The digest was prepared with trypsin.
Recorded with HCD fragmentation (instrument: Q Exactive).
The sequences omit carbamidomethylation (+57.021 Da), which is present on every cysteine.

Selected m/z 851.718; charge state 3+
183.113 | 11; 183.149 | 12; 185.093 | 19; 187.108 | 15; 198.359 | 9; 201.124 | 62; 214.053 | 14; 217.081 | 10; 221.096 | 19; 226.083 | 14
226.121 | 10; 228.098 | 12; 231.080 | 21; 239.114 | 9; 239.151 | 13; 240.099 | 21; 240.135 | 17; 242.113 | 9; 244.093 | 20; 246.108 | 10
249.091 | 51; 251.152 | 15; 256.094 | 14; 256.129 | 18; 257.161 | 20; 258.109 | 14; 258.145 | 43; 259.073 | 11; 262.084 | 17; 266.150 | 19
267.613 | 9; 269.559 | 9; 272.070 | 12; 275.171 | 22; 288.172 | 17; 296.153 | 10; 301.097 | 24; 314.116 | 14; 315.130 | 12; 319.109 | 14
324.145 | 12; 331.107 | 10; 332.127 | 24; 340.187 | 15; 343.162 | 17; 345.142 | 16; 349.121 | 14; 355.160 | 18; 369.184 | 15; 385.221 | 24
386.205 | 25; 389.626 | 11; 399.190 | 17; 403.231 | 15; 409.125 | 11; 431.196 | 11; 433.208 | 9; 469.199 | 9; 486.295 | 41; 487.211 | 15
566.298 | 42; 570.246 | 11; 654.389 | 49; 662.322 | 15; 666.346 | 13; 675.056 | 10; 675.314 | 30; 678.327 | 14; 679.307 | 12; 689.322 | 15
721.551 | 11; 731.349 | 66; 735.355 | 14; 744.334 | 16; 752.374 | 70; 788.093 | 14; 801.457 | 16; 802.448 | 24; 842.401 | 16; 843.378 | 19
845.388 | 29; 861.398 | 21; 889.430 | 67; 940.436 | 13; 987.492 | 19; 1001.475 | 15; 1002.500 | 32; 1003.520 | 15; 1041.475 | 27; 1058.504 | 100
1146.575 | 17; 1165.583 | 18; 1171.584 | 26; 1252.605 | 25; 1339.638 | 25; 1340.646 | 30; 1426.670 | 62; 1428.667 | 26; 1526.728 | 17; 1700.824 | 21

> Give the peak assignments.
y(2) 275.171 | y(3) 403.231 | y(4) 566.298 | y(5) 752.374 | y(6) 889.430 | y(7) 1002.500 | y(8) 1165.583 | y(9) 1252.605 | y(10) 1339.638 | y(11) 1426.670 | b(2) 201.124 | y(2)-H2O 257.161 | y(2)-NH3 258.145 | y(3)-H2O 385.221 | y(3)-NH3 386.205 | y(5)-NH3 735.355 | b(2)-H2O 183.113 | b(4)-H2O 431.196 | SAS-H2O internal 228.098 | SAS internal 246.108 | CSA-H2O internal 301.097 | CSA internal 319.109 | HWY internal 487.211 | y(10) isotope 1340.646

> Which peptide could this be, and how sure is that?
VTM[Oxidation]TCSASSSVSSSYLHWYQQK, high

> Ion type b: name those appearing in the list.
b2.

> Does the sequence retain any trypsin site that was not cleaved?
There are none.